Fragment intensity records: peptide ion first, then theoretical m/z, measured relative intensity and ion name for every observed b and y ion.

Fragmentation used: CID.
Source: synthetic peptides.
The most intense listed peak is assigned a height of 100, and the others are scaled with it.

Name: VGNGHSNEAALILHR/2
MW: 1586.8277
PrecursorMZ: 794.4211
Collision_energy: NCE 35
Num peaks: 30
312.178 9 y2+
328.162 5 b4+
397.256 2 y7++
425.262 64 y3+
465.220 35 b5+
469.210 2 b10++
538.346 42 y4+
552.253 19 b6+
562.315 11 y10++
582.294 11 b12++
630.844 27 y11++
651.430 63 y5+
659.355 33 y12++
666.295 12 b7+
707.365 28 b14++
716.376 27 y13++
722.467 43 y6+
744.887 60 y14++
795.338 10 b8+
866.375 14 b9+
922.547 33 y8+
937.412 9 b10+
1036.590 40 y9+
1050.496 36 b11+
1123.622 100 y10+
1163.580 42 b12+
1260.681 11 y11+
1276.664 31 b13+
1413.723 15 b14+
1431.745 2 y13+

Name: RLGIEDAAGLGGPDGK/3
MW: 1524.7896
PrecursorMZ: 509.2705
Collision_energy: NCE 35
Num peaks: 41
147.113 1 y1+
160.084 1 y3++
204.134 2 y2+
237.121 1 y5++
270.192 1 b2+
285.174 1 b5++
319.161 1 y3+
322.174 4 y7++
327.214 1 b3+
342.687 1 b6++
350.685 7 y8++
378.206 5 b7++
386.203 3 y9++
413.725 29 b8++
416.214 7 y4+
440.298 1 b4+
442.235 16 b9++
473.235 42 y5+
479.235 1 y11++
498.777 100 b10++
527.288 71 b11++
530.257 92 y6+
543.757 1 y12++
555.799 17 b12++
569.341 2 b5+
600.299 1 y13++
604.325 1 b13++
628.810 3 y14++
643.341 8 y7+
661.839 9 b14++
684.367 3 b6+
685.352 3 y15++
690.349 5 b15++
700.362 19 y8+
755.405 5 b7+
771.400 3 y9+
826.442 5 b8+
842.437 1 y10+
883.463 11 b9+
996.547 1 b10+
1053.569 1 b11+

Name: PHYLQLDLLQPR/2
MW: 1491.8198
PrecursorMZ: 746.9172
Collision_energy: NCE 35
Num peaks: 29
235.119 43 b2+
272.172 26 y2+
371.216 1 y6++
376.708 1 b6++
398.182 14 b3+
400.230 33 y3+
434.222 1 b7++
491.788 1 y8++
511.266 13 b4+
513.314 19 y4+
547.306 1 b9++
548.330 1 y9++
611.335 4 b10++
626.398 53 y5+
629.861 1 y10++
639.325 21 b5+
698.391 44 y11++
741.425 25 y6+
752.409 3 b6+
854.509 43 y7+
867.436 32 b7+
980.520 16 b8+
982.568 56 y8+
1093.604 55 b9+
1095.652 65 y9+
1221.663 56 b10+
1258.715 100 y10+
1318.715 3 b11+
1395.774 1 y11+

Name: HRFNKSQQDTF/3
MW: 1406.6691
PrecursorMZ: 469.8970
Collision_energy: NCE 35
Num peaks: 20
166.086 26 y1+
221.121 2 b3++
267.134 13 y2+
294.167 4 b2+
342.190 2 b5++
382.161 4 y3+
427.206 10 y7++
441.236 10 b3+
484.228 2 y8++
510.219 2 y4+
555.279 5 b4+
571.279 60 b9++
621.802 100 b10++
635.812 1 y10++
638.278 2 y5+
725.310 1 y6+
770.406 1 b6+
853.405 1 y7+
898.464 1 b7+
967.448 1 y8+

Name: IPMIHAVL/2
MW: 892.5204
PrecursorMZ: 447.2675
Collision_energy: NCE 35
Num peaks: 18
132.102 1 y1+
211.144 5 b2+
231.170 1 y2+
276.679 1 y5++
302.207 1 y3+
332.186 2 b6++
342.185 3 b3+
342.199 3 y6++
381.720 14 b7++
390.725 100 y7++
439.266 3 y4+
455.269 1 b4+
552.350 1 y5+
592.328 1 b5+
663.365 2 b6+
683.391 16 y6+
762.433 5 b7+
780.444 9 y7+

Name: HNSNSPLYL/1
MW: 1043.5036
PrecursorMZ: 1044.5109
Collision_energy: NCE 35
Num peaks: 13
295.165 1 y2+
339.141 1 b3+
408.249 1 y3+
453.184 8 b4+
505.302 25 y4+
540.216 31 b5+
592.334 4 y5+
637.269 2 b6+
706.377 2 y6+
750.353 30 b7+
793.409 5 y7+
907.452 7 y8+
913.416 100 b8+

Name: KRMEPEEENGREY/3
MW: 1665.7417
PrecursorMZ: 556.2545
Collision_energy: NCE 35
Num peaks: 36
182.081 6 y1+
234.116 1 y3++
273.147 2 b4++
285.203 2 b2+
311.124 4 y2+
319.648 4 y5++
321.673 9 b5++
384.170 2 y6++
386.195 34 b6++
416.244 3 b3+
450.716 53 b7++
467.225 8 y3+
513.212 3 y8++
515.237 57 b8++
524.246 53 y4+
545.286 100 b4+
561.739 4 y9++
572.259 16 b9++
600.769 2 b10++
626.260 2 y10++
638.289 84 y5+
642.339 3 b5+
678.820 13 b11++
691.780 1 y11++
743.341 38 b12++
767.332 58 y6+
769.831 15 y12++
771.382 24 b6+
896.374 33 y7+
900.424 12 b7+
1025.417 5 y8+
1029.467 4 b8+
1122.470 2 y9+
1143.510 1 b9+
1200.531 1 b10+
1382.553 1 y11+

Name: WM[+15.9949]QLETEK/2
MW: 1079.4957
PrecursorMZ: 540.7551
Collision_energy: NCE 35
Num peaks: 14
276.155 6 y2+
334.122 28 b2+
374.198 1 y6++
377.203 32 y3+
447.715 3 y7++
462.181 7 b3+
506.246 16 y4+
575.265 6 b4+
619.330 22 y5+
704.307 9 b5+
747.388 100 y6+
805.355 2 b6+
894.424 23 y7+
934.398 4 b7+

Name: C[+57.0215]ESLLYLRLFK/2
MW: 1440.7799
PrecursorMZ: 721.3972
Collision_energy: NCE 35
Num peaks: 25
290.081 19 b2+
294.181 12 y2+
377.113 23 b3+
407.265 10 y3+
420.261 2 y6++
490.197 9 b4+
518.268 20 b8++
533.345 3 y8++
563.366 31 y4+
574.810 11 b9++
576.861 47 y9++
603.281 10 b5+
641.382 7 y10++
648.344 7 b10++
676.450 59 y5+
766.344 5 b6+
839.514 100 y6+
879.428 4 b7+
952.598 72 y7+
1035.529 19 b8+
1065.682 18 y8+
1148.613 28 b9+
1152.714 36 y9+
1281.757 1 y10+
1295.682 40 b10+

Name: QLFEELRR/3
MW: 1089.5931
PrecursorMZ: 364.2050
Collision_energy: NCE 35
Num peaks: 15
166.114 1 y2++
175.119 5 y1+
222.656 100 y3++
242.150 3 b2+
287.177 37 y4++
331.220 1 y2+
351.698 47 y5++
389.218 1 b3+
425.233 80 y6++
444.304 1 y3+
458.748 2 b7++
481.775 4 y7++
518.261 1 b4+
573.347 1 y4+
647.304 2 b5+

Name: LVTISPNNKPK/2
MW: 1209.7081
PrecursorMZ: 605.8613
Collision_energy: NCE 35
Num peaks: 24
213.160 8 b2+
244.166 6 y2+
300.677 1 y5++
314.207 13 b3+
349.203 3 y6++
372.261 2 y3+
392.719 14 y7++
427.292 2 b4+
449.261 5 y8++
486.303 2 y4+
499.785 100 y9++
514.324 5 b5+
549.319 14 y10++
600.346 1 y5+
611.376 1 b6+
697.399 49 y6+
725.419 1 b7+
784.431 74 y7+
839.462 1 b8+
897.515 18 y8+
967.557 6 b9+
998.563 39 y9+
1064.610 1 b10+
1097.631 1 y10+

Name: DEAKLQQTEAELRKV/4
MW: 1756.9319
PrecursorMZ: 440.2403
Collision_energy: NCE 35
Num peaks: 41
134.766 1 y3+++
172.460 1 y4+++
215.475 1 y5+++
239.154 1 y6+++
245.077 31 b2+
246.181 4 y2+
258.187 10 y4++
279.150 1 b5++
282.168 1 y7+++
315.850 1 y8+++
316.114 3 b3+
343.179 3 b6++
358.536 11 y9+++
401.223 6 y10+++
402.282 8 y3+
407.209 5 b7++
422.748 19 y7++
444.209 1 b4+
473.272 25 y8++
481.616 29 y12+++
515.366 2 y4+
522.254 1 b9++
537.301 20 y9++
548.309 100 y14+++
557.293 3 b5+
601.330 7 y10++
622.294 2 b11++
644.409 1 y5+
657.872 6 y11++
685.352 1 b6+
715.446 1 y6+
756.886 1 b13++
757.438 1 y13++
813.410 1 b7+
844.489 1 y7+
914.458 1 b8+
945.536 1 y8+
1043.500 1 b9+
1073.595 1 y9+
1114.537 1 b10+
1201.654 1 y10+

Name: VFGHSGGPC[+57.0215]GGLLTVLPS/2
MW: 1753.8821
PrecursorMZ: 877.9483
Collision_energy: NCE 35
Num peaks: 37
304.166 1 b3+
316.187 8 y3+
415.255 1 y4+
441.224 1 b4+
478.706 1 b10++
516.303 2 y5+
528.257 1 b5+
563.759 1 b12++
585.278 1 b6+
620.301 3 b13++
629.387 1 y6+
642.299 1 b7+
670.824 6 b14++
720.359 36 b15++
726.369 2 y15++
739.352 1 b8+
742.471 1 y7+
754.880 6 y16++
776.901 100 b16++
799.492 1 y8+
825.427 8 b17++
828.414 1 y17++
856.514 1 y9+
899.383 2 b9+
956.404 1 b10+
1013.426 1 b11+
1016.544 1 y10+
1113.597 1 y11+
1126.510 5 b12+
1170.619 1 y12+
1227.640 1 y13+
1239.594 13 b13+
1314.672 1 y14+
1340.642 5 b14+
1439.710 30 b15+
1508.753 1 y16+
1552.794 68 b16+

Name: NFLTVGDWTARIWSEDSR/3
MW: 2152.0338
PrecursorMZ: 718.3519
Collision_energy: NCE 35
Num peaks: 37
262.119 8 b2+
262.151 8 y2+
297.130 1 y5++
375.203 11 b3+
377.178 1 y3+
390.170 1 y6++
476.250 6 b4+
506.221 2 y4+
524.762 3 y8++
560.281 3 y9++
575.319 3 b5+
593.253 7 y5+
610.805 3 y10++
631.320 14 b11++
632.340 3 b6+
687.862 8 b12++
703.844 8 y11++
747.367 2 b7+
761.358 6 y12++
779.332 7 y6+
780.902 7 b13++
789.868 53 y13++
824.418 3 b14++
839.403 20 y14++
889.926 78 y15++
892.416 4 y7+
933.446 2 b8+
946.452 100 b16++
946.469 100 y16++
1020.003 1 y17++
1034.494 1 b9+
1048.517 1 y8+
1105.531 1 b10+
1220.602 1 y10+
1261.632 1 b11+
1374.716 1 b12+
1677.798 1 y14+